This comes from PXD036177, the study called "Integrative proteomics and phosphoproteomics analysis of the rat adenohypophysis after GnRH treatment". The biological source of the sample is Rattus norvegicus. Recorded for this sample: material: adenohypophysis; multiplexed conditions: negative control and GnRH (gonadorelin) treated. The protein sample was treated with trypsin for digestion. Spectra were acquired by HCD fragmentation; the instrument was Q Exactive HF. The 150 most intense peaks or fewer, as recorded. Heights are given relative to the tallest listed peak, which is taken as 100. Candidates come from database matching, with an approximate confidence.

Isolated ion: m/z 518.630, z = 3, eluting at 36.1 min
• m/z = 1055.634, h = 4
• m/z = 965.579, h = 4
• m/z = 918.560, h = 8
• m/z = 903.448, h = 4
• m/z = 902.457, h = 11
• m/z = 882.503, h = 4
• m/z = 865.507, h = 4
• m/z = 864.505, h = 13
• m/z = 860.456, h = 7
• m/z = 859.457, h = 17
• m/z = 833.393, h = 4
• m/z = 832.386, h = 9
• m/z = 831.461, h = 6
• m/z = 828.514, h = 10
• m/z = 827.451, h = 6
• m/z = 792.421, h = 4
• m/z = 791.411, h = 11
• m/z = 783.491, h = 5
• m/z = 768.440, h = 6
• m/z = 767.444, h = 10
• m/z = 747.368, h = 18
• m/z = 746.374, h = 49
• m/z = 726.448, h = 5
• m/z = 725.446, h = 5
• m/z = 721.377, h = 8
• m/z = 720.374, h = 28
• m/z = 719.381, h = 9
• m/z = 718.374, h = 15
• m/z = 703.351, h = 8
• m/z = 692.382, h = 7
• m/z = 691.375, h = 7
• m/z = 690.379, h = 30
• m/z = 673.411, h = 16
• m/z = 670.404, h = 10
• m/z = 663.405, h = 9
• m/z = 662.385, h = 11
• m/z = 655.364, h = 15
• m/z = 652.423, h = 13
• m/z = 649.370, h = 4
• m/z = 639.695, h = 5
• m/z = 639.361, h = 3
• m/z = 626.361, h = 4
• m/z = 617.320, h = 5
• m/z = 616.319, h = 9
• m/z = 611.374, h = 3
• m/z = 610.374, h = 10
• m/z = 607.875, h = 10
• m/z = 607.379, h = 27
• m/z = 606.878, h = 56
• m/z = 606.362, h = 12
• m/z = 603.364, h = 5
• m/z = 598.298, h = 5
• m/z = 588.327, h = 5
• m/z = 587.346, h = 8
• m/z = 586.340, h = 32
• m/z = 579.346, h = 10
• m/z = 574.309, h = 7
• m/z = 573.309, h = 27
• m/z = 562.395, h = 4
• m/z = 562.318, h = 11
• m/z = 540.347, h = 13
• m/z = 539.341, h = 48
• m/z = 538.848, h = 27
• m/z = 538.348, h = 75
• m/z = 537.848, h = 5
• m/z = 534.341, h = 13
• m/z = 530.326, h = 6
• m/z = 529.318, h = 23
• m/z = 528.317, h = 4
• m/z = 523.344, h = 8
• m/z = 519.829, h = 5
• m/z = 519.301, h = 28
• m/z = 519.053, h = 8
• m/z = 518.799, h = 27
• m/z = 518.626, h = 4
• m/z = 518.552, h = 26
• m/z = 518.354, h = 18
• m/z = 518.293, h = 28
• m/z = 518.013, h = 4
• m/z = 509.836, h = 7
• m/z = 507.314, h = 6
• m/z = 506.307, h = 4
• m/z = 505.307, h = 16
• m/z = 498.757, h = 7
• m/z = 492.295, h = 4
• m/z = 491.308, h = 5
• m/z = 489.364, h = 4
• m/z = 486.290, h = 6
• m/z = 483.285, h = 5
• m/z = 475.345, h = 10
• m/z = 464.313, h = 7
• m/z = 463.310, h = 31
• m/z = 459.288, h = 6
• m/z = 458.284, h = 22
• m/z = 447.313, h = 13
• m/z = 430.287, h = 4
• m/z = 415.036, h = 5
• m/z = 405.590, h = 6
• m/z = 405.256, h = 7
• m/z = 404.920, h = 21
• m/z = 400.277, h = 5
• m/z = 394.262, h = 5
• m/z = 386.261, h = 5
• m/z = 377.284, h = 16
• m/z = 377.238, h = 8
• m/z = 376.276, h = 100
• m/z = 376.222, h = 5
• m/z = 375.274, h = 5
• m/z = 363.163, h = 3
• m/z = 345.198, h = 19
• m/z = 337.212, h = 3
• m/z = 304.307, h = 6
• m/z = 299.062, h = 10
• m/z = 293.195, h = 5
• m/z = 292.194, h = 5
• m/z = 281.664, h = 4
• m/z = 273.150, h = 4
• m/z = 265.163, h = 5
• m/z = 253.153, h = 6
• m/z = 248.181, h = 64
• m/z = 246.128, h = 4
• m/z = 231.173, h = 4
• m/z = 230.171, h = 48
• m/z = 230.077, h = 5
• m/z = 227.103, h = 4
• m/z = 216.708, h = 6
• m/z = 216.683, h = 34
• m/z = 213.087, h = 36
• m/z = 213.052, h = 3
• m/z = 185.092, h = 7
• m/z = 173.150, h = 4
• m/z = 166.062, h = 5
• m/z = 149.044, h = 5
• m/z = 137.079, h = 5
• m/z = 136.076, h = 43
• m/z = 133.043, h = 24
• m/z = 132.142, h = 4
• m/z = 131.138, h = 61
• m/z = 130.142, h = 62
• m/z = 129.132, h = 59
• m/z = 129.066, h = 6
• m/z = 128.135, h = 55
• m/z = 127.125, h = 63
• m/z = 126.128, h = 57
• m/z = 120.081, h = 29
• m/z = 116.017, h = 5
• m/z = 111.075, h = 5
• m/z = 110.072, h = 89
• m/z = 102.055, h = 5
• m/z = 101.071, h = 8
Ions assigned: y1 376.276, y2 539.341, y3 652.423, y4 767.444, y5 864.505, b1 377.238, b3 562.318, b4 690.379, b6 902.457, a4 662.385, p 3+ 518.626, imm Q 101.071, imm F 120.081, imm Y 136.076, cleaved tag 230.171, reporter ion 126.128, reporter ion 127.125, reporter ion 128.135, reporter ion 129.132, reporter ion 130.142, reporter ion 131.138, reporter ion isotope 132.142, imm Y isotope 137.079, cleaved tag isotope 231.173, y1 isotope 377.284, y2 isotope 540.347, y5 isotope 865.507
Best match: [TMT6plex]-FQGQPDIYK[TMT6plex]
ID confidence: confident
Calculated monoisotopic mass: 1552.8655 Da
Bond coverage: 7 of 8
Measured neutral mass: 1552.868 Da
Order not shown by the fragments: Q2-G3